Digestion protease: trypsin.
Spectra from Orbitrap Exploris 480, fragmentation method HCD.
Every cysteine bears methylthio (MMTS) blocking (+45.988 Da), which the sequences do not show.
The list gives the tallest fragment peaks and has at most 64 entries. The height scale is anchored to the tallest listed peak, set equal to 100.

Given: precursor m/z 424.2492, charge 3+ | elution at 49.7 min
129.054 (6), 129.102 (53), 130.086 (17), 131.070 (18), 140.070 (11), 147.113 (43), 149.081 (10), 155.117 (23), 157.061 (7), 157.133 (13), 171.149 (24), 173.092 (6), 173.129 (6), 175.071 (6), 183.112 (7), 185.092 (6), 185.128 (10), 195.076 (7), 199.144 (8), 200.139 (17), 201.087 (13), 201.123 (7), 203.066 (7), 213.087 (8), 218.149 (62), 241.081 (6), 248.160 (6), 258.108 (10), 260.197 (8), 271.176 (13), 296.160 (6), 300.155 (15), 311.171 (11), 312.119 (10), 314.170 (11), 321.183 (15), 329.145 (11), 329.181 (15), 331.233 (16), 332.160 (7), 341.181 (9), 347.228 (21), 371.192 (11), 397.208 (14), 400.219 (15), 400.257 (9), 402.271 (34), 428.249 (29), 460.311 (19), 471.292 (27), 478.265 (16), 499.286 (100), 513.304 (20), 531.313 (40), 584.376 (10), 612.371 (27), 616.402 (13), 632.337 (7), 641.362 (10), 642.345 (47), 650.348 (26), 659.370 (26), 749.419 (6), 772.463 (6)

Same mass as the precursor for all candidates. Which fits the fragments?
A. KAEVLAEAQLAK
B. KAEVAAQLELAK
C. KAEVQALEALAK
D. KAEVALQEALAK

Candidate D: KAEVALQEALAK.

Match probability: 99%
Ion assignments: 147.11 -> y1 +K; 218.15 -> y2 +A; 331.23 -> y3 +L; 402.27 -> y4 +A; 531.31 -> y5 +E; 659.37 -> y6 +Q; 200.14 -> b2 +KA; 329.18 -> b3 +E; 428.25 -> b4 +V; 499.29 -> b5 +A; 612.37 -> b6 +L; 129.10 -> y1-H2O; 130.09 -> y1-NH3; 201.12 -> y2-NH3; 513.30 -> y5-H2O; 641.36 -> y6-H2O; 642.35 -> y6-NH3; 321.18 -> y6-H2O²⁺; 183.11 -> b2-NH3; 311.17 -> b3-H2O; 400.26 -> a4; 471.29 -> a5; 584.38 -> a6; 157.13 -> int(AL-CO); 173.09 -> int(AE-CO); 185.13 -> int(AL); 201.09 -> int(AE); 258.11 -> int(QE); 296.16 -> int(EAL-H2O); 300.16 -> int(AEV); 314.17 -> int(EAL); 329.15 -> int(QEA); 371.19 -> int(LQE)